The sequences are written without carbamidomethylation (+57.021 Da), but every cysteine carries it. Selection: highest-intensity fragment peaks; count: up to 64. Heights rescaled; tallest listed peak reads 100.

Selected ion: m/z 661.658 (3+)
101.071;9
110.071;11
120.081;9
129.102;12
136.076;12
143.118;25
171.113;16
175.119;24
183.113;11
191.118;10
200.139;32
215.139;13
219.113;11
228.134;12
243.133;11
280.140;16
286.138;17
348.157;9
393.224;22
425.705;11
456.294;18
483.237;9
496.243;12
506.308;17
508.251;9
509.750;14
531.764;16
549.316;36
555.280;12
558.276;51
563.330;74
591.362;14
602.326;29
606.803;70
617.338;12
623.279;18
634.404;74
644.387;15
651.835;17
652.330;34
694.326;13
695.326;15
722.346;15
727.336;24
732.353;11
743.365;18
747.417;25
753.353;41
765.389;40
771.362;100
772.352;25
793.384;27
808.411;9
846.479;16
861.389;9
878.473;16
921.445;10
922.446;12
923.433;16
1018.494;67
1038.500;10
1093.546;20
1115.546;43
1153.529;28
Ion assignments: 175.119 (y1 +R) | 508.251 (y4 +EFG) | 623.279 (y5 +D) | 722.346 (y6 +V) | 793.384 (y7 +A) | 921.445 (y8 +Q) | 1018.494 (y9 +P) | 509.750 (y9^2) | 1115.546 (y10 +P) | 558.276 (y10^2) | 606.803 (y11^2 +P) | 771.362 (b7) | 483.237 (b9^2 +PP) | 531.764 (b10^2 +P) | 753.353 (b7-H2O) | 425.705 (b8-H2O^2) | 743.365 (a7) | 101.071 (Q immonium) | 120.081 (F immonium) | 922.446 (y8 M+1)
Peptide call: DVRDPSTPPPQAVDEFGR
Assignment confidence: 0.99
Competing matches: none found
Calculated mass: 1981.9494 Da
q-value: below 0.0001
Residues whose order the peaks leave open: D1-T7, E15-G17
Likely co-fragmented peptide: AVDCLYGLQER, 2+, precursor 662.32. Ions: 171.113 (b2) | 286.138 (b3) | 602.326 (y5) | 765.389 (y6) | 878.473 (y7) | 1038.500 (y8) | 1153.529 (y9)

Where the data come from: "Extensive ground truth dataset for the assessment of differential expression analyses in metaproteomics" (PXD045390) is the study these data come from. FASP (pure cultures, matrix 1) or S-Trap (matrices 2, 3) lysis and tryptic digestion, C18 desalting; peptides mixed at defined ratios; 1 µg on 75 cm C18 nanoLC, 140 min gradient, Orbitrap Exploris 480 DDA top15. Proteolysis: trypsin. The measurements used Orbitrap Exploris 480 as the mass spectrometer and HCD for fragmentation.